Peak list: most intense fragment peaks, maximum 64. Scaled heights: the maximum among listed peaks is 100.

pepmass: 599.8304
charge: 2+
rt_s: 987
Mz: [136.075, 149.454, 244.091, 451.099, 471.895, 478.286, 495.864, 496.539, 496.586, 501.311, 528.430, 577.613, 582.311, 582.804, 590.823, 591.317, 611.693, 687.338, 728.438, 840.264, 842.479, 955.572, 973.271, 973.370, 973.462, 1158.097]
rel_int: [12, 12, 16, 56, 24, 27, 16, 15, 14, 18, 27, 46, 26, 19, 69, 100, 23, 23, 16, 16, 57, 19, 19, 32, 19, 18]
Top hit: QDINNIRTPK
Probability: 90%
Modifications: none | Chemical formula: C50H87N17O17 | Theoretical neutral mass: 1197.6466 Da | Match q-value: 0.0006 | From protein: Dynein heavy chain (SS50377_11591, V6LUK7)
Peaks accounted for: {"b2": 244.091, "y8 2+": 478.286, "y4": 501.311, "parent-H2O 2+": 590.823, "parent-NH3 2+": 591.317, "y6": 728.438, "y7": 842.479, "y8": 955.572}

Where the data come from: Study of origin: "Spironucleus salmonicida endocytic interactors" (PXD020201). The sample was obtained from Spironucleus salmonicida. Digested with trypsin. Instrument = Orbitrap Fusion Lumos.